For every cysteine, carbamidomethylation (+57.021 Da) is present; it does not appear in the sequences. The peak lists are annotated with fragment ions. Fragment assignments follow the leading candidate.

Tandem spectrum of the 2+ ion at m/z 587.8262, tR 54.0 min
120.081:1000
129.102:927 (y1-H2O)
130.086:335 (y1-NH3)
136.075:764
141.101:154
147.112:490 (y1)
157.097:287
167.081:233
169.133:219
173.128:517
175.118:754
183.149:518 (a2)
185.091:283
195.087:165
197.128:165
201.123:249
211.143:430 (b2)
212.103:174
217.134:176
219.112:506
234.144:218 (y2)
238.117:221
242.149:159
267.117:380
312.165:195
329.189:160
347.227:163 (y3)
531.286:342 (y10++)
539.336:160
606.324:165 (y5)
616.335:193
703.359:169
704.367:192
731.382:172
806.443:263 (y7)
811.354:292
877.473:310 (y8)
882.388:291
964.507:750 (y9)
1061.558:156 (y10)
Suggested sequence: IPSASLMQLSK
Match probability: 99%
Modifications: none | Elemental formula: C51H91N13O16S | Calculated monoisotopic mass: 1173.6427 Da | Error: -4.2 ppm | Bonds covered: 8 of 10 | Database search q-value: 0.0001 | Neutral mass: 1173.638 Da | Order not fixed by the main ion series: S5-L6, M7-Q8

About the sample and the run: The sample derives from Mus musculus. Sample conditions: material: male germ cells; fraction: fraction 5. Protein cleavage by trypsin. Instrument and fragmentation method: Q Exactive HF, HCD.